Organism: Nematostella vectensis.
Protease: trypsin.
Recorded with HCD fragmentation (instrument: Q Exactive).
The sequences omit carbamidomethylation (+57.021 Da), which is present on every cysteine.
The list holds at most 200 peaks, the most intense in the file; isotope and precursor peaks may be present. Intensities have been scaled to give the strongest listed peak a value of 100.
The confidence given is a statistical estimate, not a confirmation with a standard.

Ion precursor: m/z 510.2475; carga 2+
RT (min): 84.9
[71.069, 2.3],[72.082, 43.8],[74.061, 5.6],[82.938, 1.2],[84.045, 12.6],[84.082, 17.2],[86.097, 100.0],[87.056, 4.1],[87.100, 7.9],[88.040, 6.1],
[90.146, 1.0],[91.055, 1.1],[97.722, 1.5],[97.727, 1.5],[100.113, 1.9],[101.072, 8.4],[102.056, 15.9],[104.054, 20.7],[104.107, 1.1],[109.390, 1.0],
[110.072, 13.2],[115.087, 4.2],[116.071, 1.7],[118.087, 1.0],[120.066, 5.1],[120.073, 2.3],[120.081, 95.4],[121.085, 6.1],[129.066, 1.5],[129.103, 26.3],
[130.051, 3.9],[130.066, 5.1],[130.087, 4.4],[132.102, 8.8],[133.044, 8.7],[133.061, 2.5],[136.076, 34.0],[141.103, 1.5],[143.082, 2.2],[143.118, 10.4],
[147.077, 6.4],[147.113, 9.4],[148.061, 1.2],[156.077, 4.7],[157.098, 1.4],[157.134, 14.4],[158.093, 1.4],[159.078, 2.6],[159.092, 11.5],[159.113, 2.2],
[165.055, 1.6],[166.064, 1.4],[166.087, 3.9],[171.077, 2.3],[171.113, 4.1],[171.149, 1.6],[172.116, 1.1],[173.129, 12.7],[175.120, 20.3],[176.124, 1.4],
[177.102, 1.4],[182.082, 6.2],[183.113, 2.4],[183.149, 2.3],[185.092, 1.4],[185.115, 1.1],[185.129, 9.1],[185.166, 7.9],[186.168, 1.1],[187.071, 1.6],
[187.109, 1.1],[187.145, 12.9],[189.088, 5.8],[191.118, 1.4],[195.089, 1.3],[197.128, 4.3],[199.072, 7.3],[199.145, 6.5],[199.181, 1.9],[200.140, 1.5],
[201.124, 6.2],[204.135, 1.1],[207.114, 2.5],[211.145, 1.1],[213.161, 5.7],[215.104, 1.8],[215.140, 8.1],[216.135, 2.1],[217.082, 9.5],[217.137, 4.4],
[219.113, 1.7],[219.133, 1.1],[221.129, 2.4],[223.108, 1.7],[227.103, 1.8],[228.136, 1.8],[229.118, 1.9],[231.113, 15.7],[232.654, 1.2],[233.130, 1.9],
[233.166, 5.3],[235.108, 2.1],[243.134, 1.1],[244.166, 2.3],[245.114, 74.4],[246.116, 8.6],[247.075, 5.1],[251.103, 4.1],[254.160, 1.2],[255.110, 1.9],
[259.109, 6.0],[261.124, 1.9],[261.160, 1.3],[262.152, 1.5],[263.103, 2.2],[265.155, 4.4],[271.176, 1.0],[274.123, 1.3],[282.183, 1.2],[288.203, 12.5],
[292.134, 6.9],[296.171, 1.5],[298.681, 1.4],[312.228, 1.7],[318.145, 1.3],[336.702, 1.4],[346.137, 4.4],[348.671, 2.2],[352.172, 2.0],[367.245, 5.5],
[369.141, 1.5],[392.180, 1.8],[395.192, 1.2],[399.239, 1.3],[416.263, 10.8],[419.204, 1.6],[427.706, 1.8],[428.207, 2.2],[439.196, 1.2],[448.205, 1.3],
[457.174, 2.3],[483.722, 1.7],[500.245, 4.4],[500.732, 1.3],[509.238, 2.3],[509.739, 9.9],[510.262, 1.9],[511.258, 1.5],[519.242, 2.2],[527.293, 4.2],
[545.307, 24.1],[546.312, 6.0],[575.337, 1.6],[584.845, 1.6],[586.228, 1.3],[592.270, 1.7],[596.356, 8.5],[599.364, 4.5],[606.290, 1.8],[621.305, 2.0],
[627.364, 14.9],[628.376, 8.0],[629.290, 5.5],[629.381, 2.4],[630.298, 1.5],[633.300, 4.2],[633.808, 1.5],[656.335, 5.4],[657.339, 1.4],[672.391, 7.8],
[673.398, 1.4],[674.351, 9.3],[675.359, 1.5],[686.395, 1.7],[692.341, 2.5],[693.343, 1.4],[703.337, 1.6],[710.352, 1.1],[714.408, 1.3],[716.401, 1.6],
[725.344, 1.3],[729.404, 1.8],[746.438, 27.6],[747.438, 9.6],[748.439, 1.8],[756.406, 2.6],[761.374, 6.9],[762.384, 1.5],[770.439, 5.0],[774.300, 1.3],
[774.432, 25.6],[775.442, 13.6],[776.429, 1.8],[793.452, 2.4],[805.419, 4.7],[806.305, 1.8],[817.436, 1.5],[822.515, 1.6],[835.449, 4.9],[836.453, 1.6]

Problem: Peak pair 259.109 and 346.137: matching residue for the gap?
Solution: The spacing of 87.028 matches serine (S), whose residue mass is 87.032.

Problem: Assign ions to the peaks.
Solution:
y1: 175.120
y2: 288.203
y3: 416.263
y4: 545.307
y5: 674.351
y6: 761.374
b2: 259.109
b3: 346.137
y1-NH3: 158.093
y2-NH3: 271.176
y3-NH3: 399.239
y4-H2O: 527.293
y5-H2O: 656.335
b4-H2O: 457.174
a1: 84.045
a2: 231.113
a3: 318.145
imm(L/I): 86.097
imm(Q): 101.072
imm(E): 102.056
imm(F): 120.081
imm(L/I) isotope: 87.100
imm(F) isotope: 121.085
y1 isotope: 176.124
y4 isotope: 546.312
y5-H2O isotope: 657.339
y5 isotope: 675.359
y6 isotope: 762.384

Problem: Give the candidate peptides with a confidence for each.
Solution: (-17.03)-QFSEEQLR, near certain

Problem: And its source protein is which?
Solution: Calponin-homology (CH) domain-containing protein (NEMVEDRAFT_v1g88915, A7RPB8), residues 153 to 160.

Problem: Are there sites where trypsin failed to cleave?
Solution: No.